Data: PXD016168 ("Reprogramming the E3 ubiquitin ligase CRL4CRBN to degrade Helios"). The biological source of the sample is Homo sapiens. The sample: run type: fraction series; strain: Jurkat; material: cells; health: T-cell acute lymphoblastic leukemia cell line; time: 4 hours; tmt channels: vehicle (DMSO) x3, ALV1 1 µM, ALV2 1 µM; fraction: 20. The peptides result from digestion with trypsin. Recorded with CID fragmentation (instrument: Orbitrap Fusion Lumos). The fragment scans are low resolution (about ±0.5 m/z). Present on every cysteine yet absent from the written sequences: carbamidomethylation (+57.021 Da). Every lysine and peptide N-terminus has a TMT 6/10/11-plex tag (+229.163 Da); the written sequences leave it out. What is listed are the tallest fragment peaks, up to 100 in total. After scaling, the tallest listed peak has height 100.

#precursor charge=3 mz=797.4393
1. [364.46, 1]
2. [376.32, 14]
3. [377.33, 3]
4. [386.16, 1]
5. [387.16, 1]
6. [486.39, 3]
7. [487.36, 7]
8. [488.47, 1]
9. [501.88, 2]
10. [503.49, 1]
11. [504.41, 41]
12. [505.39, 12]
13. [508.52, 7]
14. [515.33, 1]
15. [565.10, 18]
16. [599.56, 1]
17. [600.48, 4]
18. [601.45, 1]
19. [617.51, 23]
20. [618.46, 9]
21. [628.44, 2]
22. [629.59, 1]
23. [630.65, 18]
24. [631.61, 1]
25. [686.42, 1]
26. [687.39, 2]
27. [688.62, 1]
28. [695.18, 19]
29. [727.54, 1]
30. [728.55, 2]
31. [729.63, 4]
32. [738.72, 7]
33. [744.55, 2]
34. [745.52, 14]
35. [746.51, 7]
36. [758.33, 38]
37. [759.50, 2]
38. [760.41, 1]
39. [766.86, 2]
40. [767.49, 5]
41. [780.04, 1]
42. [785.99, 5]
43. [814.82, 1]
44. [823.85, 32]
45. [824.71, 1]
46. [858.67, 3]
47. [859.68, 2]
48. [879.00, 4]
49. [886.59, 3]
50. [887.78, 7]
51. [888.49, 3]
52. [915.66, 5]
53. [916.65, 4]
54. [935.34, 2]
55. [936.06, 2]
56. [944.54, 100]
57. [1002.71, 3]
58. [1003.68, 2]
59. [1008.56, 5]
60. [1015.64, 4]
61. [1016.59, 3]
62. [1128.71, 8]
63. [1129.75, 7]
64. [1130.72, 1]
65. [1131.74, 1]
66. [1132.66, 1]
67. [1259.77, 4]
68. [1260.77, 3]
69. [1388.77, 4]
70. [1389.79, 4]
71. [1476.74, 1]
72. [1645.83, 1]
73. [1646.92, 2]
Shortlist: {"EQLSAQELMESGLQIQK": "almost certain, 99%"}
Chemical formula: C97[13C]8H178N24[15N]2O34S | Monoisotopic mass: 2389.2929 Da | Precursor mass error: +1.3 ppm | Intensity explained: 61% | Bonds covered: 12 of 16 | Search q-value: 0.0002 | Source protein: TP53-binding protein 1 (TP53BP1, Q12888) | Protein positions: 277-293 | Observed mass: 2389.296 Da | Stretches of unproven order: E1-Q2, L3-Q6
Peak annotations: y1 (376.32), y1 iso1 (377.33), y2-H2O (486.39), b2 (487.36), b2 iso1 (488.47), y2 (504.41), y2 iso1 (505.39), b8++ (565.10), y3 (617.51), y3 iso1 (618.46), b9++ (630.65), b10++ (695.18), b11-H2O++ (729.63), b11++ (738.72), y4 (745.52), y4 iso1 (746.51), b12-H2O++ or b5 (758.33), b12++ (766.86), b13++ (823.85), y5 (858.67), y5 iso1 (859.68), b6 (886.59), y6 (915.66), y7 (1002.71), y7 iso1 (1003.68), b7 (1015.64), b8 (1128.71), y8 (1131.74), y8 iso1 (1132.66), b9 (1259.77), b9 iso1 (1260.77), b10 (1388.77)